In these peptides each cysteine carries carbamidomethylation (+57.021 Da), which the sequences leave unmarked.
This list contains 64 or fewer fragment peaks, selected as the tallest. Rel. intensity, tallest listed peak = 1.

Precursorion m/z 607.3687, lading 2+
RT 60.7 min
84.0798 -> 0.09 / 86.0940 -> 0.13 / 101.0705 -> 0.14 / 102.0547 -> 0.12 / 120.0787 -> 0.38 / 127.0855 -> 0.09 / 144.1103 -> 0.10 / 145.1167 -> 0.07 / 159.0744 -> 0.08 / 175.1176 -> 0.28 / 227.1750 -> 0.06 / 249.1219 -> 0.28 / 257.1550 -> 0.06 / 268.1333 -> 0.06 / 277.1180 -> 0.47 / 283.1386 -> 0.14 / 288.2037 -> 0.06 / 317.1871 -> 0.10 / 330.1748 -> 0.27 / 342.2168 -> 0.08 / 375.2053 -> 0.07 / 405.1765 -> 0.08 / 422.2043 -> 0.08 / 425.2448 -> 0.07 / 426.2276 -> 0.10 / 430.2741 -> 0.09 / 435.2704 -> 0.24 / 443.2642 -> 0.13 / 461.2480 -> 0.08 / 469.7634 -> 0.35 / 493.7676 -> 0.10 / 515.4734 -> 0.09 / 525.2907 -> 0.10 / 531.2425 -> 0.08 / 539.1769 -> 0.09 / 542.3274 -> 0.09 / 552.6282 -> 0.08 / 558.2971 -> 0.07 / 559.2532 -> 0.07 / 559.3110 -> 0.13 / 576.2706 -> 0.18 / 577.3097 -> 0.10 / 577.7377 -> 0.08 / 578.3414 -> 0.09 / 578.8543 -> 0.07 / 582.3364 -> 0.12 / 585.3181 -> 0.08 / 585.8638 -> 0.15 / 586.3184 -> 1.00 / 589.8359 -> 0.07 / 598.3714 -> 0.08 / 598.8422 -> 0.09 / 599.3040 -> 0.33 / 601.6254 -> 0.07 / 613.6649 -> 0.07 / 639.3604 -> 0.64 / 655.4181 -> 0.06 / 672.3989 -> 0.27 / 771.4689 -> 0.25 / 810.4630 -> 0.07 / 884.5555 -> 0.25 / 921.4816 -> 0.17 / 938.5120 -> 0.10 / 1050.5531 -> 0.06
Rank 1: TGK(carb)IVLELAAR
P(correct): 80%
Alternatives: (carb)-TGKIVLELAAR - 5%
Source protein: aldehyde dehydrogenase (NAD(+)) (L484_014994, W9RMT5)
Protein positions: 294-304
Precursor neutral mass: 1212.723 Da
Peak labels, assuming the first: 86.0940 is imm. L/I, 102.0547 is imm. E, 159.0744 is b2, 175.1176 is y1, 317.1871 is y3, 330.1748 is b3, 425.2448 is b4-H2O, 426.2276 is b4-NH3, 430.2741 is y4, 443.2642 is b4, 525.2907 is b5-NH3, 542.3274 is b5, 559.3110 is y5, 598.3714 is p-H2O(2+), 598.8422 is p-NH3(2+), 655.4181 is b6, 672.3989 is y6, 771.4689 is y7, 884.5555 is y8

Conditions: The biological source of the sample is Morus alba. Lyophilized cells washed, phenol protein extraction, methanol/ammonium acetate precipitation, trypsin digestion, C18 cleanup; Agilent 1290 UHPLC with AdvanceBio Peptide mapping column, 3-40% ACN gradient, 6550 iFunnel Q-TOF, Auto MS/MS top 20, label-free. The sample: material: suspension culture cells; extract: total protein, phenol extraction, tryptic digest. The protease here was trypsin. Instrument and fragmentation method: 6550 iFunnel Q-TOF LC/MS, CID.